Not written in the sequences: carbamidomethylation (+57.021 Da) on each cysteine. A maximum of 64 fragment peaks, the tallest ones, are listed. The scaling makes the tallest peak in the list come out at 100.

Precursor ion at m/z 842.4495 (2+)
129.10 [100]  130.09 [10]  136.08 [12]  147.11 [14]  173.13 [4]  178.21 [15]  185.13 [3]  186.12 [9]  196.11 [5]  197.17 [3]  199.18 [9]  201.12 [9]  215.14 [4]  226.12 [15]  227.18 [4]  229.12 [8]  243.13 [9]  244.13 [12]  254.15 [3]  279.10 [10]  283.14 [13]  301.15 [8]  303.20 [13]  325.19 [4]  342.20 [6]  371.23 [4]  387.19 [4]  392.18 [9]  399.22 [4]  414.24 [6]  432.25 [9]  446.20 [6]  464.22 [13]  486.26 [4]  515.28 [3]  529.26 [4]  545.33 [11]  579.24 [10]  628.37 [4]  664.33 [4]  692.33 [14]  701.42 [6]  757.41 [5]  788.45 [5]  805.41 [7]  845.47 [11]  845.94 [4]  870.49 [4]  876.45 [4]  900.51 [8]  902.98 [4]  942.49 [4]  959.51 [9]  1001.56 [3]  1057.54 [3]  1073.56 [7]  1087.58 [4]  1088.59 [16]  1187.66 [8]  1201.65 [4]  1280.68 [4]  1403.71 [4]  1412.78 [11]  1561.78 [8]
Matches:
#1 KN(+0.98)FN(+0.98)IILILT(+79.97)ERK, highly likely, 85%
Calculated mass: 1682.9008 Da
Bond coverage: 5 of 12
Neutral mass: 1682.884 Da
Order not shown by the fragments: K1-N2, F3-L7, I8-T10
Assigned peaks:
129.10: y1-H2O
226.12: b2-H2O
147.11: y1
303.20: y2
244.13: b2
845.47: b7
130.09: y1-NH3
432.25: y3
414.24: y3-H2O
371.23: y6-H3PO4(2+)
628.37: y5-H3PO4
515.28: y4-H3PO4

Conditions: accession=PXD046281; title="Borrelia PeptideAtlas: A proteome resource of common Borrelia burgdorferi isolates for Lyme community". The material is from Borreliella burgdorferi.